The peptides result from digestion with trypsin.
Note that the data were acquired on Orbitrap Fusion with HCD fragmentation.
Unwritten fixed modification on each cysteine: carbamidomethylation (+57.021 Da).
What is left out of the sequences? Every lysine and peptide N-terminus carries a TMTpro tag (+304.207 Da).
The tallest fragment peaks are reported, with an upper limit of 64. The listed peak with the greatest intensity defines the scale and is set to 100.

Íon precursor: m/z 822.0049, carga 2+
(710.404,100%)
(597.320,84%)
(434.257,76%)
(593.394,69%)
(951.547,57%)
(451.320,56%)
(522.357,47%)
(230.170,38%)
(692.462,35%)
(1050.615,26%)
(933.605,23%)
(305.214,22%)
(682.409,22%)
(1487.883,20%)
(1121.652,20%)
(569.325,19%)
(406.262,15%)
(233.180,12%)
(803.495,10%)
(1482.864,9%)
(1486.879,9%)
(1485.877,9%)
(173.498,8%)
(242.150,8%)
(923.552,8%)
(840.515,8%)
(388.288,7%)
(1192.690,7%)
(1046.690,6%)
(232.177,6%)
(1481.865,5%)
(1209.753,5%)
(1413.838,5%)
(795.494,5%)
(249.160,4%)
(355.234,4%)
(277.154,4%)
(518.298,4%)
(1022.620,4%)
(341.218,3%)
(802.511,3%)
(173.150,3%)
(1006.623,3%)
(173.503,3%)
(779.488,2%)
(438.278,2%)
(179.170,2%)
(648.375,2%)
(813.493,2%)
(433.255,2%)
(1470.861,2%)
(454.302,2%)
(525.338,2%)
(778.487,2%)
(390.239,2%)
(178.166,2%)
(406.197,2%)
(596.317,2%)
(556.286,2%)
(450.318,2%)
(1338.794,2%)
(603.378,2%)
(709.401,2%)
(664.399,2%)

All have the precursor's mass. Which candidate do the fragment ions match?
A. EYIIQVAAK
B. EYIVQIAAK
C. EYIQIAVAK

EYIIQVAAK, option A.

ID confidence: confident
Peaks accounted for:
y1 451.320
y2 522.357
y3 593.394
y4 692.462
y6 933.605
y7 1046.690
y8 1209.753
b1 434.257
b2 597.320
b3 710.404
b5 951.547
b6 1050.615
b7 1121.652
b8 1192.690
y5-NH3 803.495
a1 406.262
a2 569.325
a3 682.409
a5 923.552
a6 1022.620
precursor-NH3^2 813.493
int(IQ) 242.150
int(YI-CO) 249.160
int(YI) 277.154
int(IQV) 341.218
int(IIQ) 355.234
int(YII) 390.239
int(IIQV) 454.302
int(YIIQ) 518.298
cleaved tag 305.214